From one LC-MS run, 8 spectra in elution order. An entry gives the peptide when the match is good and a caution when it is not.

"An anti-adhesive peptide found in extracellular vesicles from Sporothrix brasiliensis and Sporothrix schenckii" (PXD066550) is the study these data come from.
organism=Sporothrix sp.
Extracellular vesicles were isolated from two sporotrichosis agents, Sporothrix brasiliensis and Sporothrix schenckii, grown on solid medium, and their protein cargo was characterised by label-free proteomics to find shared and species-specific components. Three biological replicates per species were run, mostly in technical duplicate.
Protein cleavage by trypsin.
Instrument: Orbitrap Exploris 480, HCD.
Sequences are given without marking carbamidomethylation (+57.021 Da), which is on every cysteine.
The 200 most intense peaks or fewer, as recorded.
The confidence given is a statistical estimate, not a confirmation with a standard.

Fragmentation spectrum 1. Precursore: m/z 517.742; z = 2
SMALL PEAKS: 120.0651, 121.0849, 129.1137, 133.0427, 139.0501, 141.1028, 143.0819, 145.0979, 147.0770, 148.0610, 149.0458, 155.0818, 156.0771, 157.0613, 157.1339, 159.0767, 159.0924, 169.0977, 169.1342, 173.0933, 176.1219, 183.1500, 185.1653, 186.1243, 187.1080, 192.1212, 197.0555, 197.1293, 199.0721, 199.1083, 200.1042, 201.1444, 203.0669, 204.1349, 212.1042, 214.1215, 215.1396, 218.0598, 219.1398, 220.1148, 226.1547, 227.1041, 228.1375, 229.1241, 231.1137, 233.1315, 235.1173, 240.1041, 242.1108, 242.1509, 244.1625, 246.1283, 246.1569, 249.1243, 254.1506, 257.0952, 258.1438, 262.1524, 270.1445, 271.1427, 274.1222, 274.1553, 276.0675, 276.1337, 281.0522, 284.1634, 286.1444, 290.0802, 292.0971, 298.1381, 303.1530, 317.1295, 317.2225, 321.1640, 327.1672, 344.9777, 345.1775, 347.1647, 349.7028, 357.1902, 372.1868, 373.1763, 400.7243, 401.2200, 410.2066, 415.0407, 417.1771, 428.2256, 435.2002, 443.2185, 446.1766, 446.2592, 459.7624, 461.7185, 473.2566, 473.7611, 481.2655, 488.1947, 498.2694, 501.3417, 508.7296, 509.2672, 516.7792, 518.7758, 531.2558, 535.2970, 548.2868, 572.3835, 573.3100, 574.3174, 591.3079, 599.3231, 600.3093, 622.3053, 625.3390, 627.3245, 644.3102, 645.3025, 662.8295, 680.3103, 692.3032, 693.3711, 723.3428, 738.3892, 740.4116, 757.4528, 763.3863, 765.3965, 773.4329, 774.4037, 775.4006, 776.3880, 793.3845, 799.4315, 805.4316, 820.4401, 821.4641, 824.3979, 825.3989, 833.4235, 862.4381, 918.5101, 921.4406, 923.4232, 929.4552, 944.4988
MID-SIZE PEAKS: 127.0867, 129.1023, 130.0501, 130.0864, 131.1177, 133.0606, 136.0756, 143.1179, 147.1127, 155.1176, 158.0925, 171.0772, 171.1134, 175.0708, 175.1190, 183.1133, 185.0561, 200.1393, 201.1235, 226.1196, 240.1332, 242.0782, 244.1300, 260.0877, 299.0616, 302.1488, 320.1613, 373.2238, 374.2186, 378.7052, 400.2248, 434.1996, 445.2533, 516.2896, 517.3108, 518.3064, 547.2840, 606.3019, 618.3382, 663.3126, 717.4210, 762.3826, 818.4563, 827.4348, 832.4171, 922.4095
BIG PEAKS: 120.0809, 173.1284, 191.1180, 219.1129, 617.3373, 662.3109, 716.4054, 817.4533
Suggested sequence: DSGLDLSGDR - very high
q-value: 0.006 | Protein match: Hsp70 ATPase ssc1 (SSC1, A0ABP0DS72)
Ions assigned:
129.1137 → immonium R
158.0925 → y(1)-NH3
175.0708 → a(2)
175.1190 → y(1)
176.1219 → y(1) 13C
185.0561 → b(2)-H2O
203.0669 → b(2)
242.0782 → b(3)-H2O
260.0877 → b(3)
345.1775 → a(4)
347.1647 → y(3)
373.1763 → b(4)
417.1771 → y(4)-NH3
434.1996 → y(4)
435.2002 → y(4) 13C
488.1947 → b(5)
547.2840 → y(5)
548.2868 → y(5) 13C
662.3109 → y(6)
663.3126 → y(6) 13C
775.4006 → y(7)
832.4171 → y(8)
833.4235 → y(8) 13C

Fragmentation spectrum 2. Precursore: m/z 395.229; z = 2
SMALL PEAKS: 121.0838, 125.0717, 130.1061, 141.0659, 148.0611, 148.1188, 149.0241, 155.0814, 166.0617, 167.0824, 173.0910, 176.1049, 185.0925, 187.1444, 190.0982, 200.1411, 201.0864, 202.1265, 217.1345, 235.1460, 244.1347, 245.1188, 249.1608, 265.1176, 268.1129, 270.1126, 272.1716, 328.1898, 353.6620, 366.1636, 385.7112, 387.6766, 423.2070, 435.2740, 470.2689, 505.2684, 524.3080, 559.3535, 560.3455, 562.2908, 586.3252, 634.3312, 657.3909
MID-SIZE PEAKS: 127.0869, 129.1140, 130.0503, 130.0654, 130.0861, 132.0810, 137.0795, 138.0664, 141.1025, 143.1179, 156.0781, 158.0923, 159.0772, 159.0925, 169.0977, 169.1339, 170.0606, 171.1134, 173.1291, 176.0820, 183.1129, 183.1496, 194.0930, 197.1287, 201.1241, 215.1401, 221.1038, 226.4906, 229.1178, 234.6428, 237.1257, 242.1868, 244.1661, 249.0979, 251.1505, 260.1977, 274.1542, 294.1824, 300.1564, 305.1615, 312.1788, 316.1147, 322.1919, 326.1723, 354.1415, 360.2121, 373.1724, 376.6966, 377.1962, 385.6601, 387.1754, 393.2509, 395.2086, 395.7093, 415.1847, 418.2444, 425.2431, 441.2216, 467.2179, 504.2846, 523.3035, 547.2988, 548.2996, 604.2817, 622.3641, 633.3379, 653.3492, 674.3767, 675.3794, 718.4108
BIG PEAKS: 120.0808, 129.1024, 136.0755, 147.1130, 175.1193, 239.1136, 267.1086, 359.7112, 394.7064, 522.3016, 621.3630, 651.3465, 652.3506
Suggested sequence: APVEVFK - high
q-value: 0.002 | Protein match: Clathrin heavy chain (CHC1, A0ABP0BCQ6)
Ions assigned:
120.0808 → immonium F
121.0838 → immonium F 13C
129.1024 → y(1)-H2O
130.0861 → y(1)-NH3
141.1025 → a(2)
147.1130 → y(1)
169.0977 → b(2)
294.1824 → y(2)
326.1723 → internal-PVE
328.1898 → internal-VEV
359.7112 → y(6)++
360.2121 → y(6)++ 13C
393.2509 → y(3)
425.2431 → internal-PVEV
504.2846 → y(4)-H2O
505.2684 → y(4)-NH3
621.3630 → y(5)
622.3641 → y(5) 13C
718.4108 → y(6)

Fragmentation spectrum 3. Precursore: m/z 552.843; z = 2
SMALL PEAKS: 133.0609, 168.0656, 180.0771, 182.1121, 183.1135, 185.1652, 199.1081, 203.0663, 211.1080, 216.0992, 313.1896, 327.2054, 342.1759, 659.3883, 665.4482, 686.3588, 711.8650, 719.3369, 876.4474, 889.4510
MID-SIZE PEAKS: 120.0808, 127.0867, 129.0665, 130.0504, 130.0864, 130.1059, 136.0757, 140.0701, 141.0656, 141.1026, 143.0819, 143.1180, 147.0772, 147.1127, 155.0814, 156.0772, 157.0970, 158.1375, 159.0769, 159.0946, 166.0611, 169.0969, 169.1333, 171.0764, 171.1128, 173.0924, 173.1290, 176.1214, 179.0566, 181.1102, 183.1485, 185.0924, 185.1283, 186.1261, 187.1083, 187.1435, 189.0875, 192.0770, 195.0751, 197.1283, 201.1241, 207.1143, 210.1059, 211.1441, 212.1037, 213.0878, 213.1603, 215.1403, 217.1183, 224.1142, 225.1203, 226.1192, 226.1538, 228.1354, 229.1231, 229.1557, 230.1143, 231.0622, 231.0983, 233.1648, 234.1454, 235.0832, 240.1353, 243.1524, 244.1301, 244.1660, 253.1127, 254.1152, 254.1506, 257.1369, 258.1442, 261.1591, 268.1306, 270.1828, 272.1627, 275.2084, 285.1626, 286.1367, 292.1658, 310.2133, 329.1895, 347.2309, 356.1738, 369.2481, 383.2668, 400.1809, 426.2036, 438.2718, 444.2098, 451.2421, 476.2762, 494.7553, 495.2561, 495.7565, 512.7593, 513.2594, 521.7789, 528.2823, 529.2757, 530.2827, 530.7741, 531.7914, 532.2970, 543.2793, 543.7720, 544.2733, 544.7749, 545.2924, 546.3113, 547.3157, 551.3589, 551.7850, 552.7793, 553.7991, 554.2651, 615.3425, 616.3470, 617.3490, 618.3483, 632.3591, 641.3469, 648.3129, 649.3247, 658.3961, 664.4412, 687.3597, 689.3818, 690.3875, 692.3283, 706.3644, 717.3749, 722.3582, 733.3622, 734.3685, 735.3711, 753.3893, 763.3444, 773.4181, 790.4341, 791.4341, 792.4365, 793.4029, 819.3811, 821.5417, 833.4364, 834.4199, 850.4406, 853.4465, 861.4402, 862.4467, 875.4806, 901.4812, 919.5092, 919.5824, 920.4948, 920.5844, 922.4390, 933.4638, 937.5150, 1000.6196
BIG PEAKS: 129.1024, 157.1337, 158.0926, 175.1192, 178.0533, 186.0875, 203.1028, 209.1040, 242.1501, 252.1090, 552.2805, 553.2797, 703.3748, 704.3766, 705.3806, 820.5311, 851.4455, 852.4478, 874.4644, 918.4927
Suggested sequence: NAVGVIIYKK - high
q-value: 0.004
Ions assigned:
129.1024 → y(1)-H2O
130.0864 → y(1)-NH3
130.1059 → y(1)-H2O 13C
136.0757 → immonium Y
147.1127 → y(1)
158.0926 → a(2)
159.0946 → a(2) 13C
186.0875 → b(2)
268.1306 → b(3)-NH3
275.2084 → y(2)
342.1759 → b(4)
438.2718 → y(3)
664.4412 → y(5)
665.4482 → y(5) 13C
820.5311 → y(7)
821.5417 → y(7) 13C
Likely also present: ALGATGGVEISK [z=2] - b(2) 185.1283, y(2) 234.1454, b(3) 242.1501, b(4) 313.1896, y(3) 347.2309, b(7) 528.2823, y(6) 632.3591, y(7) 689.3818, y(8) 790.4341, y(10) 918.4927

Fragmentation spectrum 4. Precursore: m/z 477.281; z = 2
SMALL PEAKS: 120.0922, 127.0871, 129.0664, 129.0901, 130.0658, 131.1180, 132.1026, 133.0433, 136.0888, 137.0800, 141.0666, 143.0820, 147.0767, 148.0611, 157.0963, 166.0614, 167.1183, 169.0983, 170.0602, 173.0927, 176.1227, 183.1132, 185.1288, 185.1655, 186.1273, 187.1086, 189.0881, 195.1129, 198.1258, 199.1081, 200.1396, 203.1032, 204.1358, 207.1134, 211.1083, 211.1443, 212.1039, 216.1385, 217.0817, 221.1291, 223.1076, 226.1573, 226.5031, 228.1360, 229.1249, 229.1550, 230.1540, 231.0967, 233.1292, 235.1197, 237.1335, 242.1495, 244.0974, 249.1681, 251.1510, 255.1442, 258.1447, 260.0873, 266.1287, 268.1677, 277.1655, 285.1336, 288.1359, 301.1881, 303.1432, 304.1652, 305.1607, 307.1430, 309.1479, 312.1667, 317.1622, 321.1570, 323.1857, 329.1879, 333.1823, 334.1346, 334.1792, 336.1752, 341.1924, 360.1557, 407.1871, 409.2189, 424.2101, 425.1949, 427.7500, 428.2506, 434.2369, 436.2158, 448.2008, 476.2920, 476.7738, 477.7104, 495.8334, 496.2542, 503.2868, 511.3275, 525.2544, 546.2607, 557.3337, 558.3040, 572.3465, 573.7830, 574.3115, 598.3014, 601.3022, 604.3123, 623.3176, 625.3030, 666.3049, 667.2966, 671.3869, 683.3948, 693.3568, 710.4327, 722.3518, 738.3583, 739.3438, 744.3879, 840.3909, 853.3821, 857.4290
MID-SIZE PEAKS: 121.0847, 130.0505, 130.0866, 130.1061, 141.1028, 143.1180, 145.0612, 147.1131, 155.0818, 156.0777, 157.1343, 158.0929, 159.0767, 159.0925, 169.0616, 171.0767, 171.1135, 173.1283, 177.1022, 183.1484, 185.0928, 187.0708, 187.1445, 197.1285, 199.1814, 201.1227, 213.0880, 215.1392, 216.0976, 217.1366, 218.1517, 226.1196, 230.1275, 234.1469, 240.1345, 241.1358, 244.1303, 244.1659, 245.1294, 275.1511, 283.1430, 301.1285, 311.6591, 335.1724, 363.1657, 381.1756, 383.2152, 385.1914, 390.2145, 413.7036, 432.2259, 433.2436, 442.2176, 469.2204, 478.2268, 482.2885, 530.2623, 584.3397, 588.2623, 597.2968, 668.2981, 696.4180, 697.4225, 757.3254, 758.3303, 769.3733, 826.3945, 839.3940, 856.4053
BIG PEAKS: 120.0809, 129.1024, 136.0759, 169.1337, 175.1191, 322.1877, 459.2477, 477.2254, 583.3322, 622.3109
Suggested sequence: no confident match

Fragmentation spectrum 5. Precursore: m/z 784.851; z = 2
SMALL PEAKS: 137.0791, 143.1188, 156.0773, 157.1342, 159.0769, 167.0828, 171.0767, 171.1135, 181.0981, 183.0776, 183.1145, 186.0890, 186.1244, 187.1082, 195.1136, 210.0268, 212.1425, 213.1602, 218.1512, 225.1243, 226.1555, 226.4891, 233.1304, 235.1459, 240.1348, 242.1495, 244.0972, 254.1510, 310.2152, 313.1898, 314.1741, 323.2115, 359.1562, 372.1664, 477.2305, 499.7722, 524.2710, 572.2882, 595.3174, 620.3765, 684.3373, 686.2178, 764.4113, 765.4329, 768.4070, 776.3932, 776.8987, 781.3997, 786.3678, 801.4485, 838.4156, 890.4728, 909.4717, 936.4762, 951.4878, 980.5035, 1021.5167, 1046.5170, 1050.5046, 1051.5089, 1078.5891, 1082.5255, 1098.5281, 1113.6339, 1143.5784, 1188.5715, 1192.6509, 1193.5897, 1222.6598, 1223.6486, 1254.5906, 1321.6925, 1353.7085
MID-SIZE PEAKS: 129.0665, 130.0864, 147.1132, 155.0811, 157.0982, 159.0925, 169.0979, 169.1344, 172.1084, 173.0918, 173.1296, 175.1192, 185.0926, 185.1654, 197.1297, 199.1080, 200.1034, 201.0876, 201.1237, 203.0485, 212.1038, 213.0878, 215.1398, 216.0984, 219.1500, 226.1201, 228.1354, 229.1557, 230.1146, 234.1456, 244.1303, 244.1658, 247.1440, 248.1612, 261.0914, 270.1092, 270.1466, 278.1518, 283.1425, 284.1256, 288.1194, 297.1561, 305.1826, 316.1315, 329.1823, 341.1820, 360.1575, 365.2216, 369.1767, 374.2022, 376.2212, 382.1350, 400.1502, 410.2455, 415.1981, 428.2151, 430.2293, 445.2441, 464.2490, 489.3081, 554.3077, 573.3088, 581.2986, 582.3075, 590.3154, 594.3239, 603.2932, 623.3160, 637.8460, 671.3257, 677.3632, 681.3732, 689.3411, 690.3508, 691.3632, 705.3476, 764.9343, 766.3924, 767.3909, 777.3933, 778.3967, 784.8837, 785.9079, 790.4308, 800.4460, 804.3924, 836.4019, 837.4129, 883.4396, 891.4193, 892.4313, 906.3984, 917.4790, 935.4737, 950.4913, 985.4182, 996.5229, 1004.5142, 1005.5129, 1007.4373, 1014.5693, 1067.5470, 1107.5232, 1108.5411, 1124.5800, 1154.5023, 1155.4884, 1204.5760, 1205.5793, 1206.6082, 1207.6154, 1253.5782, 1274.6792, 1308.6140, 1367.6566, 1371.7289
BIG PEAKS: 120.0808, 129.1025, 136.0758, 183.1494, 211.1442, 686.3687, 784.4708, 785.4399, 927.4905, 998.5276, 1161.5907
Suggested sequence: [+42.0106]-CIVFTCGEHTFR - moderate
Ions assigned:
120.0808 → immonium F
175.1192 → y(1)
203.0485 → b(1)
316.1315 → b(2)
415.1981 → b(3)
671.3257 → y(5)-H2O
689.3411 → y(5)
690.3508 → y(5) 13C
906.3984 → y(7)
1007.4373 → y(8)
1154.5023 → y(9)
1253.5782 → y(10)
1254.5906 → y(10) 13C

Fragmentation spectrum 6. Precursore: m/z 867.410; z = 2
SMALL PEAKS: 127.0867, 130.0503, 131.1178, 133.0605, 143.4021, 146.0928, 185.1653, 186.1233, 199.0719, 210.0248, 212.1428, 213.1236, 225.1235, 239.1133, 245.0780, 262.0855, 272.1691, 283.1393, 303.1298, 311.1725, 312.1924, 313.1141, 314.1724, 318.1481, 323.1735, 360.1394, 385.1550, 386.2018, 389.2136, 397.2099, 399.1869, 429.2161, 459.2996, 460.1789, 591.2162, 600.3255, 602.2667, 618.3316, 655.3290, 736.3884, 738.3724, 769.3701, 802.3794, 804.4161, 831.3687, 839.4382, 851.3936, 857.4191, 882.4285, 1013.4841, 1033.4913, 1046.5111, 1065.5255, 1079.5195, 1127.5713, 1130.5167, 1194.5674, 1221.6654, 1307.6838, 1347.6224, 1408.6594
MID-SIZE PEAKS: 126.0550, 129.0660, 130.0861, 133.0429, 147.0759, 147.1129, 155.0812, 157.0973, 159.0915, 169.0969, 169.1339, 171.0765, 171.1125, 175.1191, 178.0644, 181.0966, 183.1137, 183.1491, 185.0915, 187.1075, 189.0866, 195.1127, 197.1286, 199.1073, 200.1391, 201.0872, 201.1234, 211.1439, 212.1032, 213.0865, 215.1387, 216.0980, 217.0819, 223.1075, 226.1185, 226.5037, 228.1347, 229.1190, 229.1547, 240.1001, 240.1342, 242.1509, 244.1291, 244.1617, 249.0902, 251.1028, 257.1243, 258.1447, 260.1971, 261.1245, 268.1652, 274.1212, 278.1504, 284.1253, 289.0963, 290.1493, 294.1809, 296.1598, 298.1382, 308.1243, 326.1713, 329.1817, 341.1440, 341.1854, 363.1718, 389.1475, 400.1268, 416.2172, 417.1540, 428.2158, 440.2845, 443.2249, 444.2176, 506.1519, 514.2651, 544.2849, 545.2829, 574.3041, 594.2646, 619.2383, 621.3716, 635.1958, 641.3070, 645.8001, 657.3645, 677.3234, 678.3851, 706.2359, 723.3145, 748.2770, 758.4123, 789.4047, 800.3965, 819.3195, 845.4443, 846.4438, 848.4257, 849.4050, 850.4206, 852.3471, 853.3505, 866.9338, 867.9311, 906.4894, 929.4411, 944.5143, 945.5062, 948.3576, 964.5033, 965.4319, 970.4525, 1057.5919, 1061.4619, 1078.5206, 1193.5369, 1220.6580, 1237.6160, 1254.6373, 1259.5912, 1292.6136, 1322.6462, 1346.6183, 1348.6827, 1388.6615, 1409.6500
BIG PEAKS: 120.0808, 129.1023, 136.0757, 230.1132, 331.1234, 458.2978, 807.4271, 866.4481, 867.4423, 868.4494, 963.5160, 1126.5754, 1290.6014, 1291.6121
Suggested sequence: SENLPDLIEECTSAR - high
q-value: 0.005 | Protein match: Calmodulin-dependent protein kinase cmk2 (CMK2, A0ABP0CAP3)
Ions assigned:
133.0429 → immonium C(cam)
175.1191 → y(1)
189.0866 → a(2)
199.0719 → b(2)-H2O
217.0819 → b(2)
303.1298 → a(3)
313.1141 → b(3)-H2O
331.1234 → b(3)
416.2172 → y(4)-H2O
444.2176 → b(4)
594.2646 → y(5)
645.8001 → y(11)++
723.3145 → y(6)
769.3701 → b(7)
852.3471 → y(7)
853.3505 → y(7) 13C
965.4319 → y(8)
1078.5206 → y(9)
1079.5195 → y(9) 13C
1193.5369 → y(10)
1290.6014 → y(11)
1291.6121 → y(11) 13C
1292.6136 → y(11) 13C2

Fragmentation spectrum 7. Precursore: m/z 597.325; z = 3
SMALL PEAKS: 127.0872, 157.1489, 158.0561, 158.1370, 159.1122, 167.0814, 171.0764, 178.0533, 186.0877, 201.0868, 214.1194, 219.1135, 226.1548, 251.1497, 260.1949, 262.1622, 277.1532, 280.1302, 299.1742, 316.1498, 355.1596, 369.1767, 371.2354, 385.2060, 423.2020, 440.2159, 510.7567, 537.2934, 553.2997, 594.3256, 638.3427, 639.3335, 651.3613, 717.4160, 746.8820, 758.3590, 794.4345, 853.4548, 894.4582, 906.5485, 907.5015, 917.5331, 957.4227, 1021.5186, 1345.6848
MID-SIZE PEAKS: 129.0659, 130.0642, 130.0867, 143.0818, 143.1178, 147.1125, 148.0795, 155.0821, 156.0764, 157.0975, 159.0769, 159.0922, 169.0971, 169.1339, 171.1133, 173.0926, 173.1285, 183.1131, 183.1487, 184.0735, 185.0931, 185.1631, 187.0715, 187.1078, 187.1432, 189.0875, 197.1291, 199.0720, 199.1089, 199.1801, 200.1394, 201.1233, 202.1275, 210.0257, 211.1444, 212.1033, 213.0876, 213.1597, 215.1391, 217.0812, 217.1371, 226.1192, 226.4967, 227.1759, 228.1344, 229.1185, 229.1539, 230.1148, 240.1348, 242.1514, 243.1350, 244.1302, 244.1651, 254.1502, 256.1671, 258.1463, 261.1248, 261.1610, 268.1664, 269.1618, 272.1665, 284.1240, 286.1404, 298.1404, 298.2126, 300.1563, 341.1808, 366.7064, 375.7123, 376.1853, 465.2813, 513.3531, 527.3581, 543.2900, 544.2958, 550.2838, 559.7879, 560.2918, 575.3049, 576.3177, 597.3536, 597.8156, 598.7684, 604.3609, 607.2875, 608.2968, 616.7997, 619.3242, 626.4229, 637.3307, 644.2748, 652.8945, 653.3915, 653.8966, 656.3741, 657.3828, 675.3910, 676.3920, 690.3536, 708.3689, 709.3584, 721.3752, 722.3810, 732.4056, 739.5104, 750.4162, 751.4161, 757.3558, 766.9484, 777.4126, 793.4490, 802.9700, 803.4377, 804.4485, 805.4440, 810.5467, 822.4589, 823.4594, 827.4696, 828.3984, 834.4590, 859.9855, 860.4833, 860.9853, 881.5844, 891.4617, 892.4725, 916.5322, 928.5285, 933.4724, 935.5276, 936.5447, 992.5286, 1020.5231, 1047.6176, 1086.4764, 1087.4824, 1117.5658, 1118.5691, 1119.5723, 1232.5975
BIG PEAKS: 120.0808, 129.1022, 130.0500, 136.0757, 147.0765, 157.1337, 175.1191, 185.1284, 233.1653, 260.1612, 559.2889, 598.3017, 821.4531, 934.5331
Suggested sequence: AILFLDPSEEAGMLKR - high
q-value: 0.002 | Protein match: ATP-dependent RNA helicase (DBP4, A0ABP0DCG2)
Ions assigned:
120.0808 → immonium F
157.1337 → a(2)
158.1370 → a(2) 13C
175.1191 → y(1)
185.1284 → b(2)
200.1394 → y(3)-NH3++
298.2126 → b(3)
376.1853 → internal-FLD
510.7567 → y(9)++
550.2838 → y(10)-H2O++
559.2889 → y(10)++
559.7879 → y(10)++ 13C
560.2918 → y(10)++ 13C2
604.3609 → y(5)
616.7997 → y(11)++
675.3910 → y(6)
676.3920 → y(6) 13C
746.8820 → y(13)++
804.4485 → y(7)
933.4724 → y(8)
1020.5231 → y(9)
1021.5186 → y(9) 13C
1117.5658 → y(10)
1118.5691 → y(10) 13C
1119.5723 → y(10) 13C2
1232.5975 → y(11)
1345.6848 → y(12)

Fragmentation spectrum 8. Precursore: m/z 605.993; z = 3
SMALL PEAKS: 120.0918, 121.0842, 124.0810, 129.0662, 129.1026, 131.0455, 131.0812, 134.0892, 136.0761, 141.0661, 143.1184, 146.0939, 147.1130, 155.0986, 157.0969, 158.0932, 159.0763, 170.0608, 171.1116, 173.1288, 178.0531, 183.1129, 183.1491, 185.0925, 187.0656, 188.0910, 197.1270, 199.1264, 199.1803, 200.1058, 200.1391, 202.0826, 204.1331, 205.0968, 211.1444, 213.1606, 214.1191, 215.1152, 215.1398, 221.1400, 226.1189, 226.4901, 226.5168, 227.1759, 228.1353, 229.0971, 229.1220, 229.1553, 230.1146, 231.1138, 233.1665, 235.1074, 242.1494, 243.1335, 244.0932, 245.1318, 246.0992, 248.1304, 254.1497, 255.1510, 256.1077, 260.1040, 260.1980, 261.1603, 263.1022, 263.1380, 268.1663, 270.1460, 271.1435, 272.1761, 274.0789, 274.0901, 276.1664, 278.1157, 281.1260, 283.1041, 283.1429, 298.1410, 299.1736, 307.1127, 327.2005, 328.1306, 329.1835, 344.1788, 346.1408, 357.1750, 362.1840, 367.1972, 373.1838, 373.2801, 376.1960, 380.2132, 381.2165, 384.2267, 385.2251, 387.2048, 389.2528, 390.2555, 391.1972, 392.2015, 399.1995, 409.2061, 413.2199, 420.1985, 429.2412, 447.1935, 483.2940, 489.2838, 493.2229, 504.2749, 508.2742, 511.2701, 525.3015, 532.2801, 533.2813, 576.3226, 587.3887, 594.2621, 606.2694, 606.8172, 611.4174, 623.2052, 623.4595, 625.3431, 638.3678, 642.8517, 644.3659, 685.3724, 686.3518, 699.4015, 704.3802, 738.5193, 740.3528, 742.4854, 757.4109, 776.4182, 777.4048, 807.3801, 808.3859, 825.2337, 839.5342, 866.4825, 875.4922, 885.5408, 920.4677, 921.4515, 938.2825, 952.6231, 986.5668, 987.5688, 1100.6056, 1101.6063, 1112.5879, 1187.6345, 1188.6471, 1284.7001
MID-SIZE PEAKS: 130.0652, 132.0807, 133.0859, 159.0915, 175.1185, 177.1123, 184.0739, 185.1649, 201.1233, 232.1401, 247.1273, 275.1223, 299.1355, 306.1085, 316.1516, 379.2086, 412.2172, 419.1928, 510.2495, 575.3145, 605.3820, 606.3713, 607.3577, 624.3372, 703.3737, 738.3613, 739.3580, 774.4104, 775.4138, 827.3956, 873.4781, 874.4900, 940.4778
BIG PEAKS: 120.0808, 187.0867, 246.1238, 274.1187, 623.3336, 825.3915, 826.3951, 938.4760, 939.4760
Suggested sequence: unidentified